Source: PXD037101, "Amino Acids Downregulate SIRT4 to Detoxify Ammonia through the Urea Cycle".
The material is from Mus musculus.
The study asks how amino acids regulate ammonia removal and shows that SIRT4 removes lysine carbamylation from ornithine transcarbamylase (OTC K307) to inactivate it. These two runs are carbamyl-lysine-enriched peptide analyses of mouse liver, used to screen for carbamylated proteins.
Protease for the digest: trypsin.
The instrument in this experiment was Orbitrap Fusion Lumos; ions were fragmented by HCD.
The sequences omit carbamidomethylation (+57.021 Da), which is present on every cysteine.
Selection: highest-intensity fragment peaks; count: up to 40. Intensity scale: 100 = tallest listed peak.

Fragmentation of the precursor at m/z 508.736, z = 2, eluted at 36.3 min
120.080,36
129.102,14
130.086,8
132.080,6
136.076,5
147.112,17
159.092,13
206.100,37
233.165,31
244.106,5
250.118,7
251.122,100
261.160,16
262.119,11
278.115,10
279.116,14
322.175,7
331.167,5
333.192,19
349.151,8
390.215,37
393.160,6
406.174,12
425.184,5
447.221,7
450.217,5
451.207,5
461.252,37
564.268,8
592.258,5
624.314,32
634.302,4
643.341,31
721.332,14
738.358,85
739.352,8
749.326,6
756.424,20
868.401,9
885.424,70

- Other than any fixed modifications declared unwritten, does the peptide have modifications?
  No modification to report.

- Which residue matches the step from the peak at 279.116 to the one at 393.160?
  The difference is 114.044, which corresponds to asparagine (N), residue mass 114.043.

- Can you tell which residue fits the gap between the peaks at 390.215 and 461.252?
  Peak-to-peak difference 71.037; matches alanine (A), residue mass 71.037.

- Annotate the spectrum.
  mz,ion
147.112,y1
333.192,y2
390.215,y3
461.252,y4
624.314,y5
738.358,y6
885.424,y7
279.116,b2
393.160,b3
129.102,y1-18
130.086,y1-17
721.332,y6-17
868.401,y7-17
251.122,a2
244.106,internal GW
250.118,internal NY-28
262.119,internal FN
278.115,internal NY
349.151,internal NYA
406.174,internal NYAG
425.184,internal FNY
120.080,imm F
136.076,imm Y
159.092,imm W

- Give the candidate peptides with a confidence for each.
  1) MFNYAGWK, probability 0.99

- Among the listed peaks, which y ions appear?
  y1, y2, y3, y4, y5, y6 and y7.